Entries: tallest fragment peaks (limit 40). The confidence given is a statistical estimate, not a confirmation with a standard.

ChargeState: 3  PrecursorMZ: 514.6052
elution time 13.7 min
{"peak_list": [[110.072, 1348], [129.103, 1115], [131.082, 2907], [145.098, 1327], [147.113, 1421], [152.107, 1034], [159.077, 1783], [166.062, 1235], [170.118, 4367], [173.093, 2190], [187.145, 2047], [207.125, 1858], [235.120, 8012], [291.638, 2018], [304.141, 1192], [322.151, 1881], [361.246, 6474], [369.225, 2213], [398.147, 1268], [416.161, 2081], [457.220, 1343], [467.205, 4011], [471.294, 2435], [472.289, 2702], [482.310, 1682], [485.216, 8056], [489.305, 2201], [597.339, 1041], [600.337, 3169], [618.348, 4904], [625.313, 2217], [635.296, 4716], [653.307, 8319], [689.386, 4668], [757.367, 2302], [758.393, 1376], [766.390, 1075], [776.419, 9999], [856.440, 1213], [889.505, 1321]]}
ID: PHSYPALSAEQK(+86.04)K
Estimated confidence: high, 90%
Molecular formula: C69H108N18O22; Calculated monoisotopic mass: 1540.7886 Da; Precursor error: +3.4 ppm; Source protein: Fructose-bisphosphate aldolase C (Aldoc, P05063); Species: Mus musculus; Precursor neutral mass: 1540.794 Da; Stretches of unproven order: P1-H2
What each peak is: 147.113 y1, 361.246 y2, 489.305 y3, 618.348 y4, 689.386 y5, 776.419 y6, 889.505 y7, 235.120 b2, 322.151 b3, 485.216 b4, 291.638 b5 2+, 653.307 b6, 766.390 b7, 129.103 y1-H2O, 471.294 y3-H2O, 600.337 y4-H2O, 304.141 b3-H2O, 467.205 b4-H2O, 635.296 b6-H2O, 207.125 a2, 457.220 a4, 625.313 a6, 131.082 internal SA-CO, 159.077 internal SA, 110.072 imm H

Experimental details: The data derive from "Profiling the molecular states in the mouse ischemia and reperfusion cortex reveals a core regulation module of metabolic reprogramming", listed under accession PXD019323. Sample: Mus musculus. Brain tissue lysed in 8 M urea, reduced, alkylated, trypsin digested; lactylpeptides enriched with pan anti-lactyllysine antibody beads; nanoLC (EASY-nLC 1000, 15 cm C18) on Q Exactive Plus, DDA top 12. Cleavage enzyme: trypsin. These are HCD spectra acquired on Q Exactive Plus.